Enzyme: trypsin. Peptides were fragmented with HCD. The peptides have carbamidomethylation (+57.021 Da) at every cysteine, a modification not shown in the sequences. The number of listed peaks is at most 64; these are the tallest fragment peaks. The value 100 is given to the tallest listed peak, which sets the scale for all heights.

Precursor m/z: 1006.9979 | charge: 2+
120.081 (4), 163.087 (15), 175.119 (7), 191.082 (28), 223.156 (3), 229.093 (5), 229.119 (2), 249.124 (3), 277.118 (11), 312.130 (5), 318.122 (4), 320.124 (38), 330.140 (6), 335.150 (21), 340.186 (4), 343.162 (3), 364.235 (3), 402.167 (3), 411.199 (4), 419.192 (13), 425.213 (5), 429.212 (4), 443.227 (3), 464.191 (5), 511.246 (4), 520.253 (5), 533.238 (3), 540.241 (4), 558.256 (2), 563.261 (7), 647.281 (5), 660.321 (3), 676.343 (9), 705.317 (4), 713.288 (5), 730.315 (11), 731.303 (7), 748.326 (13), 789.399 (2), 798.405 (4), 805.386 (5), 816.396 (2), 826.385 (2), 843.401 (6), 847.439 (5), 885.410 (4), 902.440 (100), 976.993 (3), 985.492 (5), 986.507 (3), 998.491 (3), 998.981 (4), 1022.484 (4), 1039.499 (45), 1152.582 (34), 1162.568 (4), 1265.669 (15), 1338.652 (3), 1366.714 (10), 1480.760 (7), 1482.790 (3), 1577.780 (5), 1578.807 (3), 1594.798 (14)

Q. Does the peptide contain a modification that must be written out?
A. Yes, it has carbamylation on the N-terminus.

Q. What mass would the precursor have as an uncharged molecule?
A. First m/z − 1.00728, then × 2: 2011.981 Da.

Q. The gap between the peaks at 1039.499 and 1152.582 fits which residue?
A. The match is leucine or isoleucine (L/I): gap 113.083, residue mass 113.084.

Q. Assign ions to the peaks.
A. 175.119 y1, 335.150 y2, 464.191 y3, 563.261 y4, 676.343 y5, 805.386 y6, 902.440 y7, 1039.499 y8, 520.253 y8^2, 1152.582 y9, 1265.669 y10, 1366.714 y11, 1480.760 y12, 1594.798 y13, 847.439 y14^2, 191.082 b1, 320.124 b2, 419.192 b3, 533.238 b4, 647.281 b5, 748.326 b6, 318.122 y2-17, 885.410 y7-17, 511.246 y8-18^2, 1577.780 y13-17, 730.315 b6-18, 731.303 b6-17, 843.401 b7-18, 660.321 b11-18^2, 163.087 a1, 998.491 prec-17^2, 229.093 internal NN, 229.119 internal EV, 312.130 internal NNT-18, 330.140 internal NNT, 340.186 internal PEI, 343.162 internal EVN, 364.235 internal ILH, 429.212 internal VNNT, 443.227 internal NNTI, 120.081 immonium F

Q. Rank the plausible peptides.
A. [Carbamyl]-FEVNNTILHPEIVECR [confident, 99%]

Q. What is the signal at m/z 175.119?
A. That's y1 at m/z 175.119, in other words the last residue (R), charge 1+.

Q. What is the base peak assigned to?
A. Ion: y7. m/z: 902.440. Corresponds to the last 7 residues (PEIVECR), charge 1+.

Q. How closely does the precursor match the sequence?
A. That is an error of +1.3 ppm, since the calculated m/z is 1006.9966.

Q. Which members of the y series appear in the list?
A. y1, y2, y3, y4, y5, y6, y7, y8, y9, y10, y11, y12, y13 and y14.